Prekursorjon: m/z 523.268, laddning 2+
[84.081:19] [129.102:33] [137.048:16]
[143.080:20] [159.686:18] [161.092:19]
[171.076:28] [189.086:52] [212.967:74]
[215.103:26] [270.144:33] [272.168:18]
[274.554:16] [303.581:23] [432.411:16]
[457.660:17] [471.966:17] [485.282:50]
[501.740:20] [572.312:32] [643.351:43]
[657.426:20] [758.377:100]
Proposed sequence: STVDASPAAGR[Methyl]
How sure: highly likely
Runners-up: nothing close
Modifications: methylation on R11; Elemental formula: C42H72N14O17; Calculated mass: 1044.5200 Da; Protein: T-complex protein 1 subunit eta (CCT7, Q2NKZ1); Precursor neutral mass: 1044.521 Da; Stretches of unproven order: S1-T2, P7-R11
Peak labels: 485.282 y5; 572.312 y6 +S; 643.351 y7 +A; 758.377 y8 +D; 189.086 b2 +ST; 171.076 b2-H2O; 270.144 b3-H2O; 161.092 a2; 143.080 internal-AA; 215.103 internal-VD

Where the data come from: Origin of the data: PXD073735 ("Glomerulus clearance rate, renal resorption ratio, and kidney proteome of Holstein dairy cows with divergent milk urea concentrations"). The sample is from Bos taurus. Recorded for this sample: strain: German Holstein; material: kidney cortex and medulla; medium: total mixed ration, 15% crude protein. The protease used was trypsin. Run on Q Exactive HF.